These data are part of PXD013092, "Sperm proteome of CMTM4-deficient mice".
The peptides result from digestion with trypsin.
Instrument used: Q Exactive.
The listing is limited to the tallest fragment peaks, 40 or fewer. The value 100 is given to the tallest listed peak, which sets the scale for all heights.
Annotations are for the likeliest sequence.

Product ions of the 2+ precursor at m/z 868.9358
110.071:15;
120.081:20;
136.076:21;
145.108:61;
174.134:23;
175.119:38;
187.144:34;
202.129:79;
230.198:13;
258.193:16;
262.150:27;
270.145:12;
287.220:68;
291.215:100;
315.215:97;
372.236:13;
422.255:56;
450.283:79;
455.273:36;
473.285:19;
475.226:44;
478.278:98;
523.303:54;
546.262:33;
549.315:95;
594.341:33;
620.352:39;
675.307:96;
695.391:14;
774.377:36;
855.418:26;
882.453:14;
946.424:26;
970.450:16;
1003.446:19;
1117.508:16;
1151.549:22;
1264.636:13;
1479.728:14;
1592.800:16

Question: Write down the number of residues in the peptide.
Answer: The peptide is 13 residues long.

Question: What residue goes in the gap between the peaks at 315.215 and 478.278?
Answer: A gap of 163.063 fits tyrosine (Y), residue mass 163.063.

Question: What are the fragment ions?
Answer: [(120.081, "F immonium"), (136.076, "Y immonium"), (145.108, "tag ion"), (174.134, "a1"), (202.129, "b1"), (287.220, "a2"), (291.215, "y1"), (315.215, "b2"), (422.255, "y2"), (450.283, "a3"), (478.278, "b3"), (523.303, "y3"), (549.315, "b4"), (594.341, "y4"), (620.352, "b5"), (695.391, "y5"), (855.418, "y6"), (882.453, "b7"), (970.450, "y7"), (1117.508, "y8")]

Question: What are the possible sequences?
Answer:
#1 [iTRAQ4plex]-GLYAAFDC[Carbamidomethyl]TATMK[iTRAQ4plex], probability 99%

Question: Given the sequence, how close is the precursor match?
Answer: A theoretical m/z of 868.9331 puts the error at +3.1 ppm.

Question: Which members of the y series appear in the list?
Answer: y1, y2, y3, y4, y5, y6, y7 and y8.